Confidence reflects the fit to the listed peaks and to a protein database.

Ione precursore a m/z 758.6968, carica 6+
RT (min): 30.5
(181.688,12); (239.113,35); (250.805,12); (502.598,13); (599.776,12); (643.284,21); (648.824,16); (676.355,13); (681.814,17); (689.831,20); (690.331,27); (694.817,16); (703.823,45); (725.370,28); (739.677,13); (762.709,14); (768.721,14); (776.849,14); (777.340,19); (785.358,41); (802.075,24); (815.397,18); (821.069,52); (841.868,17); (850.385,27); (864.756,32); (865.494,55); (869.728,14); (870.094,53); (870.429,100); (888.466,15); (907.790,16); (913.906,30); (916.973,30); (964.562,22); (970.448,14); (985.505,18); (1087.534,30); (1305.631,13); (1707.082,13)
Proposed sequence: HTQFEKPNGGFYYEQLFGTEGFHGHSSLSYHVHRPTQVK
Match confidence: very likely
Modified residues: none | Formula: C208H292N58O59 | Monoisotopic mass: 4546.1632 Da | Matched intensity: 67% | Bond coverage: 15 of 38 | Source protein: Homogentisate 1,2-dioxygenase (Fjoh_0728, A5FM05) | Location: 15-53 | Neutral mass: 4546.137 Da
Interpreted peaks:
(181.688,12) (?); (239.113,35) (b_2); (250.805,12) (?); (502.598,13) (?); (599.776,12) (?); (643.284,21) (b_5); (648.824,16) (?); (676.355,13) (y_11(2+)); (681.814,17) (?); (689.831,20) (?); (690.331,27) (?); (694.817,16) (b_12-H2O(2+)); (703.823,45) (b_12(2+)); (725.370,28) (y_19(3+)); (739.677,13) (?); (762.709,14) (?); (768.721,14) (?); (776.849,14) (b_13-NH3(2+)); (777.340,19) (?); (785.358,41) (b_13(2+)); (802.075,24) (y_21(3+)); (815.397,18) (?); (821.069,52) (y_22(3+)); (841.868,17) (?); (850.385,27) (?); (864.756,32) (?); (865.494,55) (y_7); (869.728,14) (?); (870.094,53) (y_23(3+)); (870.429,100) (y_23(3+) iso1); (888.466,15) (y_15(2+)); (907.790,16) (y_24(3+)); (913.906,30) (b_15(2+)); (916.973,30) (y_16(2+)); (964.562,22) (y_8); (970.448,14) (b_16(2+)); (985.505,18) (y_17(2+)); (1087.534,30) (y_19(2+)); (1305.631,13) (?); (1707.082,13) (?)

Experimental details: Sample source (organism): Flavobacterium johnsoniae UW101. Experimental condition: strain: UW101; material: soluble fraction; extract: SDS-PAGE gel bands, trypsin digest. Protease: trypsin. Acquired on Orbitrap Fusion Lumos.